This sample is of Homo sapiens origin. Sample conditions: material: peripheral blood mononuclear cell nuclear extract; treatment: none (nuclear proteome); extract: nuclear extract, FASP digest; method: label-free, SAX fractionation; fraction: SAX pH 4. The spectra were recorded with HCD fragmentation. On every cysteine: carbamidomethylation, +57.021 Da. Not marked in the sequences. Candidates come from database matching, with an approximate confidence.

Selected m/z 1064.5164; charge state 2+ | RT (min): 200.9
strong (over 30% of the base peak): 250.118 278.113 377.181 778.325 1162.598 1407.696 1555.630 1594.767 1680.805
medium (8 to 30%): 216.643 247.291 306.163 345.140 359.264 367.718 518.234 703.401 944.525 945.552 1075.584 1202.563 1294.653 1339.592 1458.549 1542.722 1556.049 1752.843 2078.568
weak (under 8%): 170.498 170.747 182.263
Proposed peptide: NYVASWNMSMLQTQDLVK
Conf.: 99%
Other possibilities: -
Mods: none
Precursor mass error: +2.5 ppm
Share of listed intensity explained: 57%
Bonds covered: 8 of 17
Source protein: Delta(3,5)-Delta(2,4)-dienoyl-CoA isomerase, mitochondrial (ECH1, Q13011)
Position in protein: 292-309
Precursor neutral mass: 2127.018 Da
Order not shown by the fragments: N1-Y2, S5-W6, N7-M8, M10-Q12, T13-D15, L16-K18
Assignments: 250.118 is a2 | 278.113 is b2 | 345.140 is internal TQD | 359.264 is y3 | 377.181 is b3 | 703.401 is y6 | 1075.584 is y9 | 1162.598 is y10 | 1407.696 is y12 | 1680.805 is y14